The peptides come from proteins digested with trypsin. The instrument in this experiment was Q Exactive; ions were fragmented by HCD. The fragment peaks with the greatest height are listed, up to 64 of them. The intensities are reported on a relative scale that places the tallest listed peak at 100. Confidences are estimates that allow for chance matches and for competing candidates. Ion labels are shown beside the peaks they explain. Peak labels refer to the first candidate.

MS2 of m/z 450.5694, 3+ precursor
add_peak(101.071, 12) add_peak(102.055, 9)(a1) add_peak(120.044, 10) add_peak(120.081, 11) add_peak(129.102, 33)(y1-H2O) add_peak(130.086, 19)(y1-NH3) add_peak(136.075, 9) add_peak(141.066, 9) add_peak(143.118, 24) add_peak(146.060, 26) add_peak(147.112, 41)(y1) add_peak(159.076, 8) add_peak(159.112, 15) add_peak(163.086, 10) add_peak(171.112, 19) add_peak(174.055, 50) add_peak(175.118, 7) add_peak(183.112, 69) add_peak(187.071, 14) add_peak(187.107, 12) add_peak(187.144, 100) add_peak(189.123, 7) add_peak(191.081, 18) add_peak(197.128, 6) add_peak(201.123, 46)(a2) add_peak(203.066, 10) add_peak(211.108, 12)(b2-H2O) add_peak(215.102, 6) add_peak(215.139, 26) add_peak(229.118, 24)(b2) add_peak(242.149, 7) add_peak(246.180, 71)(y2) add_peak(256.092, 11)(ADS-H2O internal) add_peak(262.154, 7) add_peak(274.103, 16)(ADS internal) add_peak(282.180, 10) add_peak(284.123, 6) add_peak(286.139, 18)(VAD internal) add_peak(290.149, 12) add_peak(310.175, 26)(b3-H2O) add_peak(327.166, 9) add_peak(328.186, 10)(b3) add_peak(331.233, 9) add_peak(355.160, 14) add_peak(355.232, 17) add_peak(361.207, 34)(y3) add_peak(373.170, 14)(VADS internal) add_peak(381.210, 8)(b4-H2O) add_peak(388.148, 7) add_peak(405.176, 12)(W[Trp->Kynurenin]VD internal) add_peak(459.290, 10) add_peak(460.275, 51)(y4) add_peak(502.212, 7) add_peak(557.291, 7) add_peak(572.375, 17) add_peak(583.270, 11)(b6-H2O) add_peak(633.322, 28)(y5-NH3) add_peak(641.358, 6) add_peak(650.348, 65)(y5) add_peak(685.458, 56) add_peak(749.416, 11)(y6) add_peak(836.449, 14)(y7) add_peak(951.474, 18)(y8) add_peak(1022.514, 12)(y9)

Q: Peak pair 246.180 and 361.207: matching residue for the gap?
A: Gap of 115.027 observed, consistent with residue mass 115.027 for aspartate (D).

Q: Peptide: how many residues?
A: 12 residues.

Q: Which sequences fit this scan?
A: EVVADSVW[Trp->Kynurenin]VDVK
Probability: 90%
Other candidates: -

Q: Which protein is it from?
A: Complement C3 (C3, P01024), residues 545 to 556 (shared; other genes: 1).

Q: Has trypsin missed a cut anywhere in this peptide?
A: No, none.